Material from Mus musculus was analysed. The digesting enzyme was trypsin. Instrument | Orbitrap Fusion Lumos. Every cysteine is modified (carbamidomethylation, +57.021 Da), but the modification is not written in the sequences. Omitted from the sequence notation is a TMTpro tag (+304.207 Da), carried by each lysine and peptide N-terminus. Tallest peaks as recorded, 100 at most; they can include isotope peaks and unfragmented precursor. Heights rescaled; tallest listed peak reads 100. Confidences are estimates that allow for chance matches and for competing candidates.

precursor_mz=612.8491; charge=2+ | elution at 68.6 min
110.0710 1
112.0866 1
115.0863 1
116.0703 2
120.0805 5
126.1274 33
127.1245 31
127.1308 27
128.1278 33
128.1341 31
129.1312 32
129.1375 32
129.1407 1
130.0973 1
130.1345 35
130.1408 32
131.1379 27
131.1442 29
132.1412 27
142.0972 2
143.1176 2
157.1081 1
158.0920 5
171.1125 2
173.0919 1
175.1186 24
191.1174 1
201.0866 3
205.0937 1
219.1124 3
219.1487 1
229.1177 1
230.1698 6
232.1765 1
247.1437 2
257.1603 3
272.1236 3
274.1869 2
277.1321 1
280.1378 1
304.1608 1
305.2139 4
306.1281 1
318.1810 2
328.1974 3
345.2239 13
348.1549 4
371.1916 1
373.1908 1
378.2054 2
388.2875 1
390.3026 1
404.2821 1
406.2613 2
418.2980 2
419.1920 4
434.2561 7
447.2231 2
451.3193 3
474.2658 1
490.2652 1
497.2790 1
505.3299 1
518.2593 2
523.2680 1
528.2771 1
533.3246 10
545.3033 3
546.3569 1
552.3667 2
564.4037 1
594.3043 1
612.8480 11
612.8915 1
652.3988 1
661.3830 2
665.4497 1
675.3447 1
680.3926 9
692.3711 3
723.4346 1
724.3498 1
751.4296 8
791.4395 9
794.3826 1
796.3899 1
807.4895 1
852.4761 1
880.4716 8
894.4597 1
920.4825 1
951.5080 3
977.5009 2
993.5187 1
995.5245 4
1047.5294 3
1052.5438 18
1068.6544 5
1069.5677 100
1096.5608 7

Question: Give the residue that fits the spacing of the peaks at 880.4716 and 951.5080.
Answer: A residue mass of 71.0371, that of alanine (A), matches the observed gap of 71.0364.

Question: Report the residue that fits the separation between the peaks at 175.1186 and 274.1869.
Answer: A difference of 99.0683 is observed; it matches valine (V), residue mass 99.0684.

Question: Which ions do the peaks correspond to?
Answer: 112.0866 Imm-R-NH3, 120.0805 Imm-F, 126.1274 reporter ion, 127.1245 reporter ion, 127.1308 reporter ion, 128.1278 reporter ion, 128.1341 reporter ion, 129.1312 reporter ion, 129.1375 reporter ion, 129.1407 reporter ion, 130.1345 reporter ion, 130.1408 reporter ion, 131.1379 reporter ion, 131.1442 reporter ion, 132.1412 reporter ion, 157.1081 y1-H2O, 158.0920 y1-NH3, 175.1186 y1, 257.1603 y2-NH3, 272.1236 internal AEA, 274.1869 y2, 305.2139 intact tag, 318.1810 internal VFA, 328.1974 y3-NH3, 345.2239 y3, 348.1549 internal FAE, 371.1916 internal AEAV, 406.2613 a1, 419.1920 internal FAEA, 434.2561 b1, 447.2231 internal VFAE, 474.2658 y4, 505.3299 a2, 528.2771 y5-NH3, 533.3246 b2, 545.3033 y5, 612.8480 prec++, 652.3988 a3, 675.3447 y6-NH3, 680.3926 b3, 692.3711 y6, 723.4346 a4, 751.4296 b4, 791.4395 y7, 852.4761 a5, 880.4716 b5, 951.5080 b6

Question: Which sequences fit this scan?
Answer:
1. EVFAEAVR (prob. 99%)

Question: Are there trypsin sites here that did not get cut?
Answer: The peptide contains none.

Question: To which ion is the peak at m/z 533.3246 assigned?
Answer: The signal at m/z 533.3246 corresponds to b2, namely the first 2 residues (EV), charge 1+.